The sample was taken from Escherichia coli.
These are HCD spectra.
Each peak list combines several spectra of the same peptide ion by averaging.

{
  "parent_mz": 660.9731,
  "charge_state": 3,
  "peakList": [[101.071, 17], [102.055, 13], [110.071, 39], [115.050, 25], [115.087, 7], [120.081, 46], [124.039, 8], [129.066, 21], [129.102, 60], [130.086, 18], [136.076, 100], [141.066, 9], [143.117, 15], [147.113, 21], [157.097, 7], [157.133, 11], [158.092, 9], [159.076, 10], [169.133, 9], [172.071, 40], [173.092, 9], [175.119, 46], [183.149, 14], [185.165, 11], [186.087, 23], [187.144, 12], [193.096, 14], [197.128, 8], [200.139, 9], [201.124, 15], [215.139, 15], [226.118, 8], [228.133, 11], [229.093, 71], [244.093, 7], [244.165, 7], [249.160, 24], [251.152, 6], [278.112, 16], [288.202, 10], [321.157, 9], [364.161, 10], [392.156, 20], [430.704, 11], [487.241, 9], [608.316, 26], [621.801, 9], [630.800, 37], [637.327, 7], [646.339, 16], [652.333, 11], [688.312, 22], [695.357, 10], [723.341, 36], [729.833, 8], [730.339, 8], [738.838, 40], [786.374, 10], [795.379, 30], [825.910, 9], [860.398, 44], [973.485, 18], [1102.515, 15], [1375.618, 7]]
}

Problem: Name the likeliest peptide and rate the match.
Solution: (carb)-AGGYLTDGTELHDTNFAR
Chance of being right: 99%

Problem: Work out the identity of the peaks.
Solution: immonium E at 102.055, immonium H at 110.071, b_1 at 115.050, immonium F at 120.081, immonium Y at 136.076, int(GT-H2O) at 141.066, y_1-NH3 at 158.092, int(GT) at 159.076, b_2 at 172.071, y_1 at 175.119, int(LT-CO) at 187.144, int(LT-H2O) at 197.128, int(LT) at 215.139, b_3 at 229.093, int(LH) at 251.152, int(GGY) at 278.112, a_4 at 364.161, b_4 at 392.156, y_7²⁺ at 430.704, y_8²⁺ at 487.241, y_5 at 608.316, y_11-H2O²⁺ at 621.801, y_11²⁺ at 630.800, y_12²⁺ at 688.312, y_6 at 723.341, y_13-H2O²⁺ at 729.833, y_13-H2O²⁺+i at 730.339, y_13²⁺ at 738.838, y_14-H2O²⁺ at 786.374, y_14²⁺ at 795.379, y_7 at 860.398, y_8 at 973.485, y_9 at 1102.515, y_12 at 1375.618

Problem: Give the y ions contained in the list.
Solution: y1, y5, y6, y7, y8, y9, y11, y12, y13 and y14.

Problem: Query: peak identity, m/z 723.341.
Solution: The ion y_6 accounts for m/z 723.341: the last 6 residues (DTNFAR), charge 1+.

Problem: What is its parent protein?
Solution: Pyruvate dehydrogenase [ubiquinone] (poxB, P07003), residues 472 to 489.

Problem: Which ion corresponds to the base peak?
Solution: m/z 136.076 is labelled immonium Y, which refers to the immonium ion of tyrosine.